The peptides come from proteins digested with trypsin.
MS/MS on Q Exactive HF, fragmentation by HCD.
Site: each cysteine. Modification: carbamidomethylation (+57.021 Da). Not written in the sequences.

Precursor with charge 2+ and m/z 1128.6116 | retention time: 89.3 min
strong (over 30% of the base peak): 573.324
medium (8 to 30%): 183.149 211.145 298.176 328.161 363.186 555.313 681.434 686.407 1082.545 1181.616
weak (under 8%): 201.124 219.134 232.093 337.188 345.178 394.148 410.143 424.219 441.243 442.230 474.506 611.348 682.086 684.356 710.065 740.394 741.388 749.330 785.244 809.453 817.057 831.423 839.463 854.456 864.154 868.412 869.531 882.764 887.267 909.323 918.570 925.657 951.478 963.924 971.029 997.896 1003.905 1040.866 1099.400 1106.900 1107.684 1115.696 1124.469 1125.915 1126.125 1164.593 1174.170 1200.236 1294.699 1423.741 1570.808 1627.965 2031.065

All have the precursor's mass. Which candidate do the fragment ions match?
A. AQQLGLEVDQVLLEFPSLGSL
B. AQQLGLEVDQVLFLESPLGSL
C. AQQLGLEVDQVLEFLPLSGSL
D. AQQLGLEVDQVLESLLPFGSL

Option C. Matched b and y ions per candidate: 10 for A, 10 for B, 14 for C and 10 for D.

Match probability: 0.99
Peak identities: 219.134 -> y2, 363.186 -> y4, 573.324 -> y6, 686.407 -> y7, 328.161 -> b3, 441.243 -> b4, 611.348 -> b6, 740.394 -> b7, 839.463 -> b8, 1082.545 -> b10, 1181.616 -> b11, 1294.699 -> b12, 1423.741 -> b13, 1570.808 -> b14, 201.124 -> y2-H2O, 345.178 -> y4-H2O, 555.313 -> y6-H2O, 424.219 -> b4-NH3, 1164.593 -> b11-NH3, 183.149 -> internal-LP-CO, 211.145 -> internal-LP, 232.093 -> internal-SGS, 298.176 -> internal-PLS, 442.230 -> internal-VDQV